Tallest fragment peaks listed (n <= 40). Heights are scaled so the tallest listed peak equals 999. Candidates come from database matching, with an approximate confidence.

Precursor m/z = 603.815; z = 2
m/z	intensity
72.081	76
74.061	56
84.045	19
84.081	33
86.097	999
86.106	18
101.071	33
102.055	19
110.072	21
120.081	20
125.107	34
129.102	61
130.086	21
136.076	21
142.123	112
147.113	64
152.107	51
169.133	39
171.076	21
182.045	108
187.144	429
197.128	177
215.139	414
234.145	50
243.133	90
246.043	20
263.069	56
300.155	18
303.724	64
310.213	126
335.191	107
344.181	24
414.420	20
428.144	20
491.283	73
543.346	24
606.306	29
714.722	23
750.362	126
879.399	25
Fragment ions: y1 +K (147.113); y2 +S (234.145); y3 +T (335.191); y5 +GV (491.283); y6 +D (606.306); y8 +GS (750.362); y9 +E (879.399); b2 +LT (215.139); y1-H2O (129.102); y1-NH3 (130.086); b2-H2O (197.128); b3-H2O (310.213); a2 (187.144); internal LE (243.133); internal LEG (300.155); internal TLE (344.181); immonium V (72.081); immonium T (74.061); immonium E-H2O (84.045); immonium K-NH3 (84.081); immonium L/I (86.097); immonium E (102.055)
Call: LTLEGSDGVTSK
Estimated confidence: 99%
Runners-up: -
Modifications: none
Molecular formula: C50H87N13O21
Bond coverage: 8 of 11
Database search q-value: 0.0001
Residues whose order the peaks leave open: L1-T2, G5-S6, G8-V9

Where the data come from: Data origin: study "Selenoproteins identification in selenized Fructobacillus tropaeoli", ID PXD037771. Sample source (organism): Fructobacillus tropaeoli. Conditions of this sample: strain: CRL 2034; material: cell-free extract; medium: MRSf; time: 24 h growth; extract: size-exclusion chromatography selenium peak fraction, trypsin digest. Protease for the digest: trypsin. Instrument: Q Exactive HF (fragmentation by HCD).